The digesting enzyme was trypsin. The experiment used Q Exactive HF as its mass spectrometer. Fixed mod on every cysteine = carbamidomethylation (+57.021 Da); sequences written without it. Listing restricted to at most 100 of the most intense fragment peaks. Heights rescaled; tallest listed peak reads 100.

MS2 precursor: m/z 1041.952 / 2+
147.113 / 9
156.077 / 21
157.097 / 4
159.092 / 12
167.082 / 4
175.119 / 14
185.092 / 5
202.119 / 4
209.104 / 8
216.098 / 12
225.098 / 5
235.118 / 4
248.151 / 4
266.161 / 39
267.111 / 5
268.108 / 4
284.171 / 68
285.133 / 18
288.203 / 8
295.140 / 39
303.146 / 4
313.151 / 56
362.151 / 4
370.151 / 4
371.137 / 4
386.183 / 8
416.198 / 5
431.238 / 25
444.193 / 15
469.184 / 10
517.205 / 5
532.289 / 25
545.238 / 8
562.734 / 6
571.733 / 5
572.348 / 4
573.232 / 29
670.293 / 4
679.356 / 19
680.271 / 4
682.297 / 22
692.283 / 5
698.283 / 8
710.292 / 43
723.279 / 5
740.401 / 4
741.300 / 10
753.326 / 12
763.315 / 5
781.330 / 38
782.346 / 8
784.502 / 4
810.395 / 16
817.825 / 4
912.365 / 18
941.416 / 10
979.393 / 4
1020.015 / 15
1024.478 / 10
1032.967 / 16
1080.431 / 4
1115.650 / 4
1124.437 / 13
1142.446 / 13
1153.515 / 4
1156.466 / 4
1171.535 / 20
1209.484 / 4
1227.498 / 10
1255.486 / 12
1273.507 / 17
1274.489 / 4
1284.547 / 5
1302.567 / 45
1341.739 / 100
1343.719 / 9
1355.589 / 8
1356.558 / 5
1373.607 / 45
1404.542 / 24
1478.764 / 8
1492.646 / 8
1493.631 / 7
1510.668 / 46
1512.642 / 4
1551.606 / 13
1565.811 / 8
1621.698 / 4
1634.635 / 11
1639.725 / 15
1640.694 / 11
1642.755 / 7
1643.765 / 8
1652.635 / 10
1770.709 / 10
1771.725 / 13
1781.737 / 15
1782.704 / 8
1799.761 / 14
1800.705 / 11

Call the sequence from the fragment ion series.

For precursor m/z 1041.952 and charge 2+: neutral mass 2081.889 Da.

y ions read from the C-terminal end; the starting point is water plus a proton (19.018):
y1 147.113: +128.095 = K
y2 284.171: +137.058 = H
y3 431.238: +147.067 = F
y4 532.289: +101.051 = T
y5 679.356: +147.067 = F
y6 810.395: +131.039 = M
y 1171.535: +361.140 = a stretch of undetermined residues
y 1302.567: +131.032 = M
y 1373.607: +71.040 = A
y 1510.668: +137.061 = H
y 1639.725: +129.057 = E
From the final y ion to the full peptide (MH+): 443.17 = a stretch of undetermined residues

In the b series, reading runs from the N-terminus and begins at a proton (1.007):
b2 185.092: +184.085 = a gap, perhaps P + S
b3 313.151: +128.059 = Q
b4 444.193: +131.042 = M
b5 573.232: +129.039 = E
b6 710.292: +137.060 = H
b7 781.330: +71.038 = A
b8 912.365: +131.035 = M
b10 1142.446: +230.081 = a gap, perhaps E + T
b12 1404.542: +262.096 = a gap, perhaps D + F, or M + M
b13 1551.606: +147.064 = F
b14 1652.635: +101.029 = T
From the last b ion to the whole peptide (MH+ - H2O): 412.25 = a stretch of undetermined residues

The complement of y 810.395 lies 131.06 from b 1142.446: M

These singly charged ions give only part of the sequence: <gap 184.085>QMEHAM<gap 230.081>MMFTFHK.

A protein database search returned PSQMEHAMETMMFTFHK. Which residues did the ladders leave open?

- PS: calculated 184.085, observed 184.085
- ET: calculated 230.090, observed 230.081
Peptide mass: 2081.883 Da (calculated).

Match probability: 0.99
Peak annotations: y1 147.113 | a2 157.097 | b2-H2O 167.082 | b2 185.092 | int. HA 209.104 | int. SQ 216.098 | y2-H2O 266.161 | int. EH 267.111 | y2 284.171 | int. FH 285.133 | b3-H2O 295.140 | b3 313.151 | int. TFH 386.183 | a4 416.198 | y3 431.238 | b4 444.193 | int. MEHA 469.184 | y4 532.289 | a5 545.238 | b10-H2O++ 562.734 | b10++ 571.733 | b5 573.232 | y5 679.356 | a6 682.297 | b6-H2O 692.283 | b6 710.292 | b7-H2O 763.315 | b7 781.330 | y6 810.395 | b14-H2O++ 817.825 | b8 912.365 | y8-H2O 1024.478 | b10-H2O 1124.437 | b10 1142.446 | y9-H2O 1153.515 | y9 1171.535 | b11-H2O 1255.486 | b11 1273.507 | y10-H2O 1284.547 | y10 1302.567 | y11-H2O 1355.589 | y11-NH3 1356.558 | y11 1373.607 | b12 1404.542 | y12-H2O 1492.646 | y12-NH3 1493.631 | y12 1510.668 | b13 1551.606 | y13-H2O 1621.698 | b14-H2O 1634.635 | y13 1639.725 | b14 1652.635 | b15-H2O 1781.737 | b15-NH3 1782.704